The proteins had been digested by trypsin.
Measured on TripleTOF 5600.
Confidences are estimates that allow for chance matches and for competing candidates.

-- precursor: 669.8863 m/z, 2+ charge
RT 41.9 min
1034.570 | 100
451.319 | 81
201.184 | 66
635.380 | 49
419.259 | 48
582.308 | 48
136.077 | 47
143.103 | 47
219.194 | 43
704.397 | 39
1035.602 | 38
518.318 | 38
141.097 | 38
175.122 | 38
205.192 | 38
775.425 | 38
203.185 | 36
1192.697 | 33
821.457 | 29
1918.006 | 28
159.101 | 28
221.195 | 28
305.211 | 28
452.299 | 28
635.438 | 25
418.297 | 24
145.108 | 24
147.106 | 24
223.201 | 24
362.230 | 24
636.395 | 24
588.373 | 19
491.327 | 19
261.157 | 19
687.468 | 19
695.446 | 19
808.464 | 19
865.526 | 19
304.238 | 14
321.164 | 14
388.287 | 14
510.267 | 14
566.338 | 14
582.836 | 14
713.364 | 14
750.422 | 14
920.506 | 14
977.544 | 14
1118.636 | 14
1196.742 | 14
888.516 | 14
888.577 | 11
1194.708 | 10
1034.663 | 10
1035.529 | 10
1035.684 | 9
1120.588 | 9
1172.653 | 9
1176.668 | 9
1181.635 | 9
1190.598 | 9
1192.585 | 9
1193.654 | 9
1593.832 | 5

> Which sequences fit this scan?
(+304.21)-GGVADALLYR (prob. 0.99)

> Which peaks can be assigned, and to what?
136.077 = imm. Y; 175.122 = y1; 362.230 = b1; 419.259 = b2; 518.318 = b3; 635.380 = y5; 704.397 = b5; 750.422 = y6; 775.425 = b6; 821.457 = y7; 888.516 = b7; 920.506 = y8; 977.544 = y9

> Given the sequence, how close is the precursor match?
Calculated m/z: 669.8878; error: -2.2 ppm.

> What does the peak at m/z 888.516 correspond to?
You are looking at b7 at m/z 888.516, which corresponds to the first 7 residues (GGVADAL), charge 1+.

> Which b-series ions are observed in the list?
b1, b2, b3, b5, b6 and b7.

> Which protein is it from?
Cytochrome c oxidase subunit 7A2, mitochondrial (COX7A2, P14406), residues 47 to 56.